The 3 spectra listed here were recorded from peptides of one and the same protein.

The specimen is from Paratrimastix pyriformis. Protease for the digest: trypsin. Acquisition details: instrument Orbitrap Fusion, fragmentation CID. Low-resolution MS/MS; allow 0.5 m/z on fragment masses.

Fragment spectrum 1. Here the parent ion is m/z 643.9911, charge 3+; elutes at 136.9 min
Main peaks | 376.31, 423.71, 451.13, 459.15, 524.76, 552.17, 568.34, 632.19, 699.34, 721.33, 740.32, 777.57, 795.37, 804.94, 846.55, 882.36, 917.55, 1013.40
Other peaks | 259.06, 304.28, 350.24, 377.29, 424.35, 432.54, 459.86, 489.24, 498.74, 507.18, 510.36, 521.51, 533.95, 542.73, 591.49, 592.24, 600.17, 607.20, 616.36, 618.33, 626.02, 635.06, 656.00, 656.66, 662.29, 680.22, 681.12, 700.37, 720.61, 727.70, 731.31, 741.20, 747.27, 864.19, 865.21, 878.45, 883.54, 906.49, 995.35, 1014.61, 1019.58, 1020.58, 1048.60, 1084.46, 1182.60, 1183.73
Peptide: (+229.16)-DIAAVFAMSDQTFER, probability 0.99
Identified fragments:
ion	m/z
y2	304.28
b6++	423.71
y3	451.13
b7++	459.15
y8++	507.18
b8++	524.76
y9++	542.73
y4	552.17
b9++	568.34
b4	600.17
y10-H2O++	607.20
y10++	616.36
b10++	626.02
y5-H2O	662.29
y5	680.22
y5 13C	681.12
b5	699.34
b5 13C	700.37
b12-H2O++	731.31
b12++	740.32
y6	795.37
b13-H2O++	804.94
b6	846.55
b14++	878.45
y7	882.36
y7 13C	883.54
b7	917.55
y8-H2O	995.35
y8	1013.40
b8	1048.60
y9	1084.46

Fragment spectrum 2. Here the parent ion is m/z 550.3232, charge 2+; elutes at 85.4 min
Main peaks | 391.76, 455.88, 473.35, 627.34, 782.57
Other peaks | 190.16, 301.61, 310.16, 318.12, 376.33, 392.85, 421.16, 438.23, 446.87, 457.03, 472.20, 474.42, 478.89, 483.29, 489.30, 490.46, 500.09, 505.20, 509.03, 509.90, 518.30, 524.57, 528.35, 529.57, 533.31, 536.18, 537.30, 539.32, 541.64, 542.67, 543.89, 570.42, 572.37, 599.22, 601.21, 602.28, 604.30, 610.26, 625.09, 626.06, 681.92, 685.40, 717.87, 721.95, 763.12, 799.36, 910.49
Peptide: (+42.01)-M(+15.99)QPIVPK(+229.16), probability 0.99
Identified fragments:
ion	m/z
b1	190.16
b2	318.12
y1	376.33
y5++	391.76
y6++	455.88
y2	473.35
y2 13C	474.42
b4	528.35
p-H2O++	541.64
y3	572.37
b5	627.34
y5	782.57

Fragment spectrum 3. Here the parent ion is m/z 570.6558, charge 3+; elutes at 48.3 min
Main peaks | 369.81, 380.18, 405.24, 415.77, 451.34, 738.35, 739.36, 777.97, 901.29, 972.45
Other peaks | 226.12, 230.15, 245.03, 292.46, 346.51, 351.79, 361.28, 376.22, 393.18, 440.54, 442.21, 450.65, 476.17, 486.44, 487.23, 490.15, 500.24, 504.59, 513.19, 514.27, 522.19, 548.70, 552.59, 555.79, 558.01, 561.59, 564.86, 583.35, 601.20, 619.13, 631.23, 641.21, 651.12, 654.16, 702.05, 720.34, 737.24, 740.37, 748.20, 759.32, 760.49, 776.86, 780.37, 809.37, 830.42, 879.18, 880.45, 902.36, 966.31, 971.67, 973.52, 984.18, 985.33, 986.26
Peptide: (+229.16)-QAAMAGAAAPQK(+229.16)H, probability 0.99
Identified fragments:
ion	m/z
b5++	351.79
y4++	369.81
b6++	380.18
y5++	405.24
b7++	415.77
b8-H2O++	442.21
b8++	451.34
y7++	476.17
b3	500.24
y2	513.19
b4	631.23
y4-H2O	720.34
y4	738.35
y4 13C	739.36
b6	759.32
b6 13C	760.49
b12++	777.97
y5	809.37
b7	830.42
y6	880.45
b8	901.29
b8 13C	902.36
b9	972.45
b9 13C	973.52

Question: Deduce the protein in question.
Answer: Glutamine synthetase (PAPYR_6825, A0ABQ8UJ02).

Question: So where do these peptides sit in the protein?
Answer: MQPIVPK (1-7), DIAAVFAMSDQTFER (281-295), QAAMAGAAAPQKH (423-435).

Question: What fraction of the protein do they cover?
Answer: 35 out of 435 residues (8%).